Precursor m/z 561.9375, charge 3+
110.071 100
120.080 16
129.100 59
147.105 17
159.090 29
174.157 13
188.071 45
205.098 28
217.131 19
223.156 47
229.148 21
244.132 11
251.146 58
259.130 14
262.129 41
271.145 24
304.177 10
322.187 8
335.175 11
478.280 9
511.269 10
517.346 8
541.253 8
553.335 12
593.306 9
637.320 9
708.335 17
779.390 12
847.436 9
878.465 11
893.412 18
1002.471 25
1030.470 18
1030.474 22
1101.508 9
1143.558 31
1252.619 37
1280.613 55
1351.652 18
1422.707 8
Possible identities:
#1 HLAGVDDQGHLHAAGW [0.99]
PTMs: none; Chemical formula: C74H106N24O22; Theoretical neutral mass: 1682.7914 Da; Error: -0.4 ppm; Matched intensity: 51%; Measured neutral mass: 1682.791 Da; Specificity: one end was not made by the enzyme; Residues whose order the peaks leave open: H1-A3, G4-V5, Q8-G9
Fragment assignments:
  110.071 H immonium
  159.090 W immonium
  205.098 y1
  223.156 a2
  304.177 b3-18
  322.187 b3
  478.280 b5
  541.253 y5
  593.306 b6
  708.335 b7
  893.412 b9
  1002.471 a10
  1030.470 b10
  1143.558 b11
  1252.619 a12
  1280.613 b12
  1351.652 b13
  1422.707 b14

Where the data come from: The peptides come from proteins digested with trypsin.